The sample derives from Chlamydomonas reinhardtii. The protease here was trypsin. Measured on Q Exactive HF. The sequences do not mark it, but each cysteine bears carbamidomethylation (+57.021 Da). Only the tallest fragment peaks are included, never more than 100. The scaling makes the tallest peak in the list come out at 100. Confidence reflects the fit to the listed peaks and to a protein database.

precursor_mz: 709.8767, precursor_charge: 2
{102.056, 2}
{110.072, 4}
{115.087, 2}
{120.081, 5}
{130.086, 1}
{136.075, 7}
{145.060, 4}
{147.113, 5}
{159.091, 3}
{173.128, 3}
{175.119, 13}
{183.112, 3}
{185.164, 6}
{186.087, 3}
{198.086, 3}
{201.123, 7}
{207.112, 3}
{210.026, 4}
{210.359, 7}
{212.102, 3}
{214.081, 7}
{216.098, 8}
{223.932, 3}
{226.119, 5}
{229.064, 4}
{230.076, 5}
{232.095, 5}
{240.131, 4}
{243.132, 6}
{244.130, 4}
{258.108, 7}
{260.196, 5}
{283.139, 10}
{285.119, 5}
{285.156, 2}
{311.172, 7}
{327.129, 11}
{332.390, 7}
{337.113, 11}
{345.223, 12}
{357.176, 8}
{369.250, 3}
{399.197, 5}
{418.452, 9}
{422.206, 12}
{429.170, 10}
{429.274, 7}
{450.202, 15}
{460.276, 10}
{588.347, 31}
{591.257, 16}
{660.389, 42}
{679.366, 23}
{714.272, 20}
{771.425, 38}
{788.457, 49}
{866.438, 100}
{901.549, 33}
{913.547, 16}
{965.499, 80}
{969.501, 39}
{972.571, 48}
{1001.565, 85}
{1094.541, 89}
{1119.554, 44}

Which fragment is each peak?
imm E = 102.056 | y1-NH3 = 130.086 | b2 = 145.060 | y1 = 147.113 | internal SGA-H2O = 198.086 | b3-H2O = 214.081 | internal SGA = 216.098 | b3 = 232.095 | y2 = 260.196 | b6-H2O = 429.170 | y4 = 460.276 | y6 = 660.389 | y7-NH3 = 771.425 | y7 = 788.457 | y8 = 901.549 | y9 = 972.571

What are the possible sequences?
SGSSGAAIQSLAELK
P(correct): 99%